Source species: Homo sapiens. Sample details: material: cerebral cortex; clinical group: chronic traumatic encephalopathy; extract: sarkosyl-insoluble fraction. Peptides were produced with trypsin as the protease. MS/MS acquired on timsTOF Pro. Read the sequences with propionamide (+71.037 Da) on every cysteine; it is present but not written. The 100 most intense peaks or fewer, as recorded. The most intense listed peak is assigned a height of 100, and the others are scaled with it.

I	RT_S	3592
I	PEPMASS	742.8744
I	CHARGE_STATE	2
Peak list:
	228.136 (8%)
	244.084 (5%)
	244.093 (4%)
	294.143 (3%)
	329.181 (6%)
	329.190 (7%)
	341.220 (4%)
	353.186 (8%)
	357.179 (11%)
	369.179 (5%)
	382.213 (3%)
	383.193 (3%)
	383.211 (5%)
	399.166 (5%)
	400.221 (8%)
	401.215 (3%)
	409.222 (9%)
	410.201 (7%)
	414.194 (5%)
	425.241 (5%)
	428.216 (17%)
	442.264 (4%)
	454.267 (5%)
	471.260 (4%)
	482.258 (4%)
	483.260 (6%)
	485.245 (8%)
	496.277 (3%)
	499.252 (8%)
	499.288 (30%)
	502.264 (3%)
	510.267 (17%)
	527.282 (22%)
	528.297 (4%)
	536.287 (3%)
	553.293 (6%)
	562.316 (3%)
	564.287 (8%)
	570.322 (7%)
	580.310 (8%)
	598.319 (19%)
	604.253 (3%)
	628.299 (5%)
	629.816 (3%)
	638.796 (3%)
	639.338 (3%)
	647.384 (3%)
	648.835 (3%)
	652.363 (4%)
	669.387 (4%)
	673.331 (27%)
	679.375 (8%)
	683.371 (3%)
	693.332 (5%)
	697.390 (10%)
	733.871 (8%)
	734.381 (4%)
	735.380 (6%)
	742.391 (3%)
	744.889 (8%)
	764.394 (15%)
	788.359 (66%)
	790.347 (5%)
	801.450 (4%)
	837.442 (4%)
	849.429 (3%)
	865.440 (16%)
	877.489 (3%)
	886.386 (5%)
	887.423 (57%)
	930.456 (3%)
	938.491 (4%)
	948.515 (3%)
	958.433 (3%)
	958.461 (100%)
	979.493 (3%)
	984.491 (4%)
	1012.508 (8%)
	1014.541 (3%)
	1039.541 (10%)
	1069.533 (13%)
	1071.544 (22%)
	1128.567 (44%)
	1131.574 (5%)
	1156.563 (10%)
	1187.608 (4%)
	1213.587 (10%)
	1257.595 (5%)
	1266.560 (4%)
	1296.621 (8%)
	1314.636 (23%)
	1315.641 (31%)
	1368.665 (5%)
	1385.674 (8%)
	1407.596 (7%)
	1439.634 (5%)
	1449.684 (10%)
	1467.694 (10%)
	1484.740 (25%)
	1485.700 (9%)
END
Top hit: VAGEGLAVDYTFSR
Match probability: 99%
Next best: none close
Calculated mass: 1483.7307 Da
Matched intensity: 61%
Cleavages seen: 11 of 13
Protein match: AP-3 complex subunit beta-2 (AP3B2, Q13367)
Taxon: Homo sapiens
Observed mass: 1483.734 Da
Order not fixed by the main ion series: F12-R14
Assignments:
  228.136 b3
  244.093 internal GEG
  329.181 a4
  341.220 internal GLAV
  357.179 b4
  409.222 y3
  414.194 b5
  499.288 a6
  510.267 y4
  527.282 b6
  536.287 y9(2+)
  570.322 a7
  580.310 b7-H2O
  598.319 b7
  673.331 y5
  679.375 b8-H2O
  693.332 y13(2+)
  697.390 b8
  733.871 parent-H2O(2+)
  788.359 y6
  887.423 y7
  958.461 y8
  1071.544 y9
  1128.567 y10
  1257.595 y11
  1296.621 y12-H2O
  1314.636 y12
  1315.641 y12 isotope
  1368.665 y13-NH3
  1385.674 y13
  1484.740 parent